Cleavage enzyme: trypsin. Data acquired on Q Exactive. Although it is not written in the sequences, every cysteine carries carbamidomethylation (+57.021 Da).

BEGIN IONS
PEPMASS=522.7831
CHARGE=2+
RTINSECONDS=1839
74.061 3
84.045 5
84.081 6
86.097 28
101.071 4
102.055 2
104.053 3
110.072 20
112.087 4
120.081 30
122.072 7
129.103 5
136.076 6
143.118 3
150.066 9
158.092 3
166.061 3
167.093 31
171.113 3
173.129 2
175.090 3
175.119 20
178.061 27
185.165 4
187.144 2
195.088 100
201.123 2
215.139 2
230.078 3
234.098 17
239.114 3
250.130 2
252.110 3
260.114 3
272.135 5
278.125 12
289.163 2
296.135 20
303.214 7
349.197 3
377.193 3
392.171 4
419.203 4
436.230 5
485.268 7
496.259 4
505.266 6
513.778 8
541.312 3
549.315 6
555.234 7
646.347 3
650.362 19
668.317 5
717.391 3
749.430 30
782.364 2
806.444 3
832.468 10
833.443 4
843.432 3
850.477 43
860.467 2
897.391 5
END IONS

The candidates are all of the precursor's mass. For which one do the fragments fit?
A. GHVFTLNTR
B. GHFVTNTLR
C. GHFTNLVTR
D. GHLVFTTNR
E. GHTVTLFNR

Answer E: GHTVTLFNR.

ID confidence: confident, 99%
Peak identities:
- y_1+, 175.119
- y_2+, 289.163
- y_3+, 436.230
- y_4+, 549.315
- y_5+, 650.362
- y_6+, 749.430
- y_7+, 850.477
- b_2+, 195.088
- b_3+, 296.135
- y_1-NH3+, 158.092
- y_2-NH3+, 272.135
- y_3-NH3+, 419.203
- y_7-H2O+, 832.468
- y_8-H2O++, 485.268
- b_3-H2O+, 278.125
- b_4-H2O+, 377.193
- a_2+, 167.093
- p-H2O++, 513.778
- int. TV-CO, 173.129
- int. TL-CO, 187.144
- int. TV, 201.123
- int. TL, 215.139
- int. HT, 239.114
- immonium T, 74.061
- immonium L/I, 86.097
- immonium H, 110.072
- immonium R-NH3, 112.087
- immonium F, 120.081